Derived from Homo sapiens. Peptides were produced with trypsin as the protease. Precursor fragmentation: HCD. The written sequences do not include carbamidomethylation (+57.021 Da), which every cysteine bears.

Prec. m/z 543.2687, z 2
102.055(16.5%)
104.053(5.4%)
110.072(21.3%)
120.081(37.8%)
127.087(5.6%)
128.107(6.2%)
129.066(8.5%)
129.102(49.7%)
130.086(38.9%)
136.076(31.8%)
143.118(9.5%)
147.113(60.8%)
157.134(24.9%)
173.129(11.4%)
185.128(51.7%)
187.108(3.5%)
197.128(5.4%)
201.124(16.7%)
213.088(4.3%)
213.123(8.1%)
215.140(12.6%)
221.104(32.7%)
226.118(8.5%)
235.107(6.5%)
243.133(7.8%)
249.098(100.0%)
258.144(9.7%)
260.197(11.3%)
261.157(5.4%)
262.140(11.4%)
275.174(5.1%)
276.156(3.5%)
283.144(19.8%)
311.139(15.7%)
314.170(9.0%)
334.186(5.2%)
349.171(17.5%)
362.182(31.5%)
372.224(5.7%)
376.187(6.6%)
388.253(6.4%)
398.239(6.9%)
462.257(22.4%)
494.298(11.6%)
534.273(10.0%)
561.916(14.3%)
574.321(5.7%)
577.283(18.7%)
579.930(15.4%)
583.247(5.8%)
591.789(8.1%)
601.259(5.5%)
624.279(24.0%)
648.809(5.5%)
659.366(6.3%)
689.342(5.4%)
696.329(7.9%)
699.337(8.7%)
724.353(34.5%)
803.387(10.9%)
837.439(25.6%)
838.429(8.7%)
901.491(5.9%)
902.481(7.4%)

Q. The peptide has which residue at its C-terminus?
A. Lysine (K).

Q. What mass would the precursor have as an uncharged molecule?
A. By the relation M = (m/z − 1.00728) × 2, M is 1084.523 Da.

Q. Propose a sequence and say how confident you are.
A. [-17.0265]-QHLFDLSDK (firm, 99%)

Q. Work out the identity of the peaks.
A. 110.072 [Imm-H], 120.081 [Imm-F], 129.102 [y(1)-H2O], 130.086 [y(1)-NH3], 147.113 [y(1)], 173.129 [internal LS-CO], 201.124 [internal LS], 221.104 [a(2)], 249.098 [b(2)], 261.157 [internal LF], 262.140 [y(2)], 334.186 [a(3)], 349.171 [y(3)], 362.182 [b(3)], 376.187 [internal LFD], 462.257 [y(4)], 577.283 [y(5)], 624.279 [b(5)], 724.353 [y(6)], 837.439 [y(7)]

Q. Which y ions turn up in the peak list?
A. y1, y2, y3, y4, y5, y6 and y7.

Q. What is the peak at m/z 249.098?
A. The signal at m/z 249.098 corresponds to b(2), namely the first 2 residues (QH), charge 1+.

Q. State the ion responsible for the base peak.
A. mz=249.098; ion=b(2); description=the first 2 residues (QH), charge 1+

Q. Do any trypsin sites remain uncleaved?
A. It has none.